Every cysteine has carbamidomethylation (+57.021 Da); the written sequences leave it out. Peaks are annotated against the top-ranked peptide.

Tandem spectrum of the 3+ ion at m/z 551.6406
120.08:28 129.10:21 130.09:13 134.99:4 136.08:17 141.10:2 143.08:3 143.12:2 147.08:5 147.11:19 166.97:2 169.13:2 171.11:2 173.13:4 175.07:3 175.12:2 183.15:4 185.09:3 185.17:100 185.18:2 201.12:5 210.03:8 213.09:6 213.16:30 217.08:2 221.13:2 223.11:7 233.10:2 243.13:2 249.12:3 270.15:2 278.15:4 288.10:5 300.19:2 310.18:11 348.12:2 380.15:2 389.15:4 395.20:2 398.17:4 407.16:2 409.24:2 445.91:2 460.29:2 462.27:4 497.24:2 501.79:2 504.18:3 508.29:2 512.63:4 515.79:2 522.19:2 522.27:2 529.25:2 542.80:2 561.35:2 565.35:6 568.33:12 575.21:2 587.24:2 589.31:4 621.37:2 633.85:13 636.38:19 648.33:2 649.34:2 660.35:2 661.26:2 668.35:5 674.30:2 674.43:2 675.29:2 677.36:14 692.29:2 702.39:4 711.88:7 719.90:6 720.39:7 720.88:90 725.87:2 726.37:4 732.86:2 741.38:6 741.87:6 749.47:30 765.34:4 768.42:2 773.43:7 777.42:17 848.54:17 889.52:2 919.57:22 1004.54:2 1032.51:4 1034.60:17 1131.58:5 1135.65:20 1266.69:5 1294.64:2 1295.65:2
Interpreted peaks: 147.11 is y1 +K, 310.18 is y2 +Y, 409.24 is y3 +V, 565.35 is y4 +R, 636.38 is y5 +A, 749.47 is y6 +L, 848.54 is y7 +V, 919.57 is y8 +A, 460.29 is y8++, 1034.60 is y9 +D, 1135.65 is y10 +T, 568.33 is y10++, 1266.69 is y11 +M, 633.85 is y11++, 677.36 is y12++ +S, 720.88 is y13++ +S, 777.42 is y14++ +L, 213.16 is b2 +VL, 300.19 is b3 +S, 129.10 is y1-H2O, 130.09 is y1-NH3, 147.08 is y2-NH3++, 668.35 is y12-H2O++, 711.88 is y13-H2O++, 768.42 is y14-H2O++, 185.17 is a2, 173.13 is int(LS-CO), 175.07 is int(SS), 201.12 is int(LS), 217.08 is int(TD), 233.10 is int(MT), 348.12 is int(MTD), 407.16 is int(SSMT), 136.08 is imm. Y
Interpretation: VLSSMTDAVLARVYK - almost certain, 99%
Monoisotopic mass: 1651.8967 Da
Backbone bonds with an ion: 14 of 14
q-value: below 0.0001
Taxon: Mus musculus
Neutral mass: 1651.900 Da
Apparently also in the isolation window: GIRFDLALTEEQMK [z=3] - 171.11 is b2, 278.15 is y2, 589.31 is b5, 702.39 is b6, 765.34 is y6, 773.43 is b7

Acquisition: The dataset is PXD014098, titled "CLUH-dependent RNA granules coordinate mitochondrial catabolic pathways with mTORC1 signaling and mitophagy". Organism: Mus musculus. Conditions of this sample: material: primary hepatocytes; genotype: liver-specific Cluh knockout. For digestion, trypsin was used. The peptide ions were fragmented by HCD; the mass spectrometer was Q Exactive.